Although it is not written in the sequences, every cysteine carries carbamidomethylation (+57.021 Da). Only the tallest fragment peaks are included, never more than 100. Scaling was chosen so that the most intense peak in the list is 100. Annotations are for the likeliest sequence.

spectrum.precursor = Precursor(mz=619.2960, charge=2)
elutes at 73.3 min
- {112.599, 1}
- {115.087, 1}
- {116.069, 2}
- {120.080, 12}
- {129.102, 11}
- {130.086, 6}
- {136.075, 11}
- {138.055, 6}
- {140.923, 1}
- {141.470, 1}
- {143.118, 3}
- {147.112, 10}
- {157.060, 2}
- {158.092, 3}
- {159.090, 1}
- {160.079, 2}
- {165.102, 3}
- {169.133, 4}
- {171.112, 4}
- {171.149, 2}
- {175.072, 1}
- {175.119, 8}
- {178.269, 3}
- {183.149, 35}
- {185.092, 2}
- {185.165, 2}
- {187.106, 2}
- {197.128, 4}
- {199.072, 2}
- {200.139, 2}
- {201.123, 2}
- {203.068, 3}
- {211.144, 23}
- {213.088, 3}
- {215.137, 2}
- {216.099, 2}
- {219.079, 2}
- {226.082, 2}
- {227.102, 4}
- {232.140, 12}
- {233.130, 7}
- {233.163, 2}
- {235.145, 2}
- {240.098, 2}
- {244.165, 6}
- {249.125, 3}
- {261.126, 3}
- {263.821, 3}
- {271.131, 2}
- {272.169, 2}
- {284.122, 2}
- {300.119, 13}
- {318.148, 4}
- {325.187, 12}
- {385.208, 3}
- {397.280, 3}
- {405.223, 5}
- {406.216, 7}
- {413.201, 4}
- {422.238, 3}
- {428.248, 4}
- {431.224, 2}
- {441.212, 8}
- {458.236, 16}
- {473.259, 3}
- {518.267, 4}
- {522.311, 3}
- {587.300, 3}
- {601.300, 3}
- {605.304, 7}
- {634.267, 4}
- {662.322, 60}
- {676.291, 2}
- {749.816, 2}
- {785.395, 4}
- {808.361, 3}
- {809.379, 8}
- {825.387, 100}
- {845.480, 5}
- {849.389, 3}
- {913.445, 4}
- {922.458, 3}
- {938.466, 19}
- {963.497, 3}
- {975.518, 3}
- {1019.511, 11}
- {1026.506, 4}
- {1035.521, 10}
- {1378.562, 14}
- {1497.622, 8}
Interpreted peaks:
m/z 175.12: y(1)
m/z 232.14: y(2)
m/z 458.24: y(4)
m/z 605.30: y(5)
m/z 662.32: y(6)
m/z 825.39: y(7)
m/z 938.47: y(8)
m/z 1035.52: y(9)
m/z 518.27: y(9)^2
m/z 203.07: b(2)
m/z 300.12: b(3)
m/z 413.20: b(4)
m/z 158.09: y(1)-NH3
m/z 441.21: y(4)-NH3
m/z 587.30: y(5)-H2O
m/z 808.36: y(7)-NH3
m/z 175.07: a(2)
m/z 385.21: a(4)
m/z 183.15: PL-CO internal
m/z 185.09: DP-CO internal
m/z 211.14: PL internal
m/z 213.09: DP internal
m/z 227.10: PE internal
m/z 284.12: PEG internal
m/z 120.08: immonium F
m/z 136.08: immonium Y
Putative peptide: SDPLYGFPEGR 0.99
Elemental formula: C56H80N14O18
Intensity explained: 60%
Bond coverage: 8 of 10
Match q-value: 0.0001
Observed mass: 1236.577 Da
Residues the ladder does not order: S1-D2, P8-E9

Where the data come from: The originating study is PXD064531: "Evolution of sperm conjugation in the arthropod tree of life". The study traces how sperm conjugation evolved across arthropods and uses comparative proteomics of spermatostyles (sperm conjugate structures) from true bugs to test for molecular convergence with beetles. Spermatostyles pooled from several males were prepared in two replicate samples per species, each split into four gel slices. Recorded for this sample: organism: Cuerna striata; material: spermatostyles (pooled from several males); extract: SDS-PAGE gel slice, in-gel tryptic digest; fraction: gel slice 3. Peptides were generated by digestion with trypsin. Measurements were performed with Orbitrap Fusion Lumos as the instrument.